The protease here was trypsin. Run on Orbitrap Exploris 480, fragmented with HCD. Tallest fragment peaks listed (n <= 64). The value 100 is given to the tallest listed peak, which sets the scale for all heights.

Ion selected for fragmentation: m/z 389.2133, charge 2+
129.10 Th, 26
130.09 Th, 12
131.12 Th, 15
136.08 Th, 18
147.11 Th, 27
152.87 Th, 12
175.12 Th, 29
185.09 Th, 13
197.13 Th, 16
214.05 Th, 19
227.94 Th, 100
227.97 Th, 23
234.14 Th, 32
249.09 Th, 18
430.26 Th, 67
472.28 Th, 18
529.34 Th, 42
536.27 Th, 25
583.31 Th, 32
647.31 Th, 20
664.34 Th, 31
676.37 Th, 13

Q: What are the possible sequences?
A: TM[+15.9949]VPVSK
Confidence: 0.99
Next best: none

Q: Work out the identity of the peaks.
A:
- 147.11: y1
- 234.14: y2
- 430.26: y4
- 529.34: y5
- 676.37: y6
- 249.09: b2
- 129.10: y1-H2O
- 130.09: y1-NH3
- 185.09: b2-CH4SO

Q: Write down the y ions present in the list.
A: y1, y2, y4, y5 and y6.

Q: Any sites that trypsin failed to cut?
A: No.

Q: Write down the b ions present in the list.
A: b2.

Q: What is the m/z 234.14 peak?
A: The annotation at m/z 234.14 is y2, which stands for the last 2 residues (SK), charge 1+.